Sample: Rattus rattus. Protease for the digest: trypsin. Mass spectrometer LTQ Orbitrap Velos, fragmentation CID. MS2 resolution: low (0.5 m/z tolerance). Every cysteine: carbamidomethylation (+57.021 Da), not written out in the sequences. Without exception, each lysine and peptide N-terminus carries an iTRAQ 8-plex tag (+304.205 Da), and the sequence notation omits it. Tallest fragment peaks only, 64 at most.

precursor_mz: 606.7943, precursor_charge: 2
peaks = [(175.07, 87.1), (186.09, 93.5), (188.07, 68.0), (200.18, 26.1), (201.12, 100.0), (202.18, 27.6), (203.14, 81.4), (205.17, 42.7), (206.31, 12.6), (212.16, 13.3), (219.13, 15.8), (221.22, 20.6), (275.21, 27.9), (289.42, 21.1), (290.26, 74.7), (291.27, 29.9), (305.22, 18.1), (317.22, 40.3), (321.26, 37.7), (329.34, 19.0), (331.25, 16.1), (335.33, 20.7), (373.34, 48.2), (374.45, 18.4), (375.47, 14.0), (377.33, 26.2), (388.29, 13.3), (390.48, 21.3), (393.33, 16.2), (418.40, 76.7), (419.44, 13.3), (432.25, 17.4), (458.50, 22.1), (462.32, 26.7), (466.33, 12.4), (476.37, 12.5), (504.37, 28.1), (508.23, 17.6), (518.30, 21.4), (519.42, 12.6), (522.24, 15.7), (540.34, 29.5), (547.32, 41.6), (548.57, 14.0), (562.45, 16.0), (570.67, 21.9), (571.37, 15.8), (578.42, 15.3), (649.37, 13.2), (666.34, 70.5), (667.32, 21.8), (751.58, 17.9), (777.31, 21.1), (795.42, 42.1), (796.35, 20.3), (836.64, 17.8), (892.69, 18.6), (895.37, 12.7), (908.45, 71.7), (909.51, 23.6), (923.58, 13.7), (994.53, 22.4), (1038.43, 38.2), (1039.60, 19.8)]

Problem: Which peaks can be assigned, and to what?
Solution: 175.07 is y1, 290.26 is y2, 666.34 is y5, 795.42 is y6, 418.40 is b1, 547.32 is b2, 923.58 is b5, 1038.43 is b6, 390.48 is a1, 667.32 is y5 isotope, 796.35 is y6 isotope, 1039.60 is b6 isotope

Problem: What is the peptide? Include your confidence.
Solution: LESCEDR
Estimated confidence: 0.98
Next best: none in contention

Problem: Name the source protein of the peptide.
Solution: Dystonin (Dst, A0A8I5ZQD4, Rattus norvegicus), residues 1256 to 1262.

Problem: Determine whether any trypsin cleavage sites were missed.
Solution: It has none.